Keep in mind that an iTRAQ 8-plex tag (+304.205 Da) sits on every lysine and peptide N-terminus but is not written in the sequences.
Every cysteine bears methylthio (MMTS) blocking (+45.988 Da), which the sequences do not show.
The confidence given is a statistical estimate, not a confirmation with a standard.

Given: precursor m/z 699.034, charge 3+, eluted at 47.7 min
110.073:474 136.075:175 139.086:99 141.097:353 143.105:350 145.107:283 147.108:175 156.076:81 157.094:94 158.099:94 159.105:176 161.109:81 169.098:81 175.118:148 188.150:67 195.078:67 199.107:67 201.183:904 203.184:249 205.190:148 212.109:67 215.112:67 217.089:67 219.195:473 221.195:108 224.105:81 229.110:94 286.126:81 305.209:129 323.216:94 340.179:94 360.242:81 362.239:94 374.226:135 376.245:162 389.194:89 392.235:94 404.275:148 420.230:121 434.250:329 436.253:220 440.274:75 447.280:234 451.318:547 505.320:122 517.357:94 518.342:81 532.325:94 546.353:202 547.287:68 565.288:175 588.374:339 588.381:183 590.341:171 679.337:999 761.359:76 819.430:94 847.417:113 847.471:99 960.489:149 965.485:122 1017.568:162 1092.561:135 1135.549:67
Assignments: 110.073 is Imm-H; 305.209 is cleaved tag; 434.250 is b(1); 451.318 is y(1); 547.287 is b(2)-H2O; 565.288 is b(2); 588.374 is y(2); 679.337 is b(3); 819.430 is a(5); 847.417 is b(5); 960.489 is b(6); 965.485 is y(5)
Candidate: EMNPALGIDCLHK (99%)
Monoisotopic mass: 2094.0885 Da | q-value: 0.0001 | Stretches of unproven order: P4-A5, G7-I8, D9-L11

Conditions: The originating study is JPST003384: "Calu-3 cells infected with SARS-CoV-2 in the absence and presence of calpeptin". Material from Homo sapiens was analysed. Enzyme used for proteolysis: trypsin. The mass spectrometer used for acquisition was TripleTOF 5600.